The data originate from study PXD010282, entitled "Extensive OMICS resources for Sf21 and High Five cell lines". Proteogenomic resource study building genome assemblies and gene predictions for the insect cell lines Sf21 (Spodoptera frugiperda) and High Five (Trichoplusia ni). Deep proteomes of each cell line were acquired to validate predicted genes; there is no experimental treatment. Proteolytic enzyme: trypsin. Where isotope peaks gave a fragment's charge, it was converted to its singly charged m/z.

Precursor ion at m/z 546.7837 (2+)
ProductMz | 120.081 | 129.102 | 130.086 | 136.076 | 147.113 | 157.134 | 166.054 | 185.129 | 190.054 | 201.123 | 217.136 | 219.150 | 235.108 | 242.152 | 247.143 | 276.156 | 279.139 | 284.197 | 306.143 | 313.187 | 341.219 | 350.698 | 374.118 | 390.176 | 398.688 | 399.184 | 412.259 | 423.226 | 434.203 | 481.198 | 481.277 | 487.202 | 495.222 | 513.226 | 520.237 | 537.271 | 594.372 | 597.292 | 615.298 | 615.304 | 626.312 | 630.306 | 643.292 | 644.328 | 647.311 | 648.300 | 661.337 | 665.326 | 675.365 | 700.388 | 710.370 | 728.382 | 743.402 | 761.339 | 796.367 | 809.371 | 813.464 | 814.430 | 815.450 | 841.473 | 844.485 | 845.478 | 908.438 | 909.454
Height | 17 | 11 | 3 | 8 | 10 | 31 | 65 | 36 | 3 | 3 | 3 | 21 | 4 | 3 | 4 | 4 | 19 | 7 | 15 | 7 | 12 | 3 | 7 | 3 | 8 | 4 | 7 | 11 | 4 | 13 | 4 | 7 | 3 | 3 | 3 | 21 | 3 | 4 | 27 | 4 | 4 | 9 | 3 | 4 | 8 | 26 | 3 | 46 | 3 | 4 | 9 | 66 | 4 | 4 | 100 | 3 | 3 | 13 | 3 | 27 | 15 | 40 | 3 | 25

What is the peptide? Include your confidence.
AIVGASLSDIM(+15.99) [99%]

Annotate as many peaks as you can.
157.134 = a2, 166.054 = y1, 185.129 = b2, 279.139 = y2, 284.197 = b3, 341.219 = b4, 412.259 = b5, 481.198 = y4, 481.277 = b6-18, 809.371 = y8, 814.430 = b9, 908.438 = y9

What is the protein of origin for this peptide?
Large ribosomal subunit protein eL24 (RpL24, Q962T5, Spodoptera frugiperda), residues 81 to 91 (other genes whose proteins hold it: 1).